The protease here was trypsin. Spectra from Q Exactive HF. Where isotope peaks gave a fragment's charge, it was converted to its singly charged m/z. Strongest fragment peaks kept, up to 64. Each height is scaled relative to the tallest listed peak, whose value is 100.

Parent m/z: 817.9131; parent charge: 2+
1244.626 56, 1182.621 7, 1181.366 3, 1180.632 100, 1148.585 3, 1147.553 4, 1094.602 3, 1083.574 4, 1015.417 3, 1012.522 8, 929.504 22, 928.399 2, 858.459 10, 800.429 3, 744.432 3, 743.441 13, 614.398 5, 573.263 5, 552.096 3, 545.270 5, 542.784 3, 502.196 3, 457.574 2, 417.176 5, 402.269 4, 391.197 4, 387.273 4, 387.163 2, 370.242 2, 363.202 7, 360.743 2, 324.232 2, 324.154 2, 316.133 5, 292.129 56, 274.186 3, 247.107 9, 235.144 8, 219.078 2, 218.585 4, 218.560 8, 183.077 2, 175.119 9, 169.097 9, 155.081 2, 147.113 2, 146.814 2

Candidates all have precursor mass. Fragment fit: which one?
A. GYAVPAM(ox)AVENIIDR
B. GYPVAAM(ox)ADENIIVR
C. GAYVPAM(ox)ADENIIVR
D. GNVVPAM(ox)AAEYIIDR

C - GAYVPAM(ox)ADENIIVR.

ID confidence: 99%
Fragment assignments:
| m/z | ion |
|---|---|
| 169.097 | internal-PA |
| 175.119 | y1 |
| 219.078 | internal-AM(ox) |
| 274.186 | y2 |
| 292.129 | b3 |
| 316.133 | internal-PAM(ox) |
| 363.202 | a4 |
| 370.242 | y3-NH3 |
| 387.273 | y3 |
| 391.197 | b4 |
| 502.196 | internal-PAM(ox)AD |
| 614.398 | y5 |
| 743.441 | y6 |
| 858.459 | y7 |
| 929.504 | y8 |
| 1083.574 | y10-CH4SO |
| 1180.632 | y11-CH4SO |
| 1244.626 | y11 |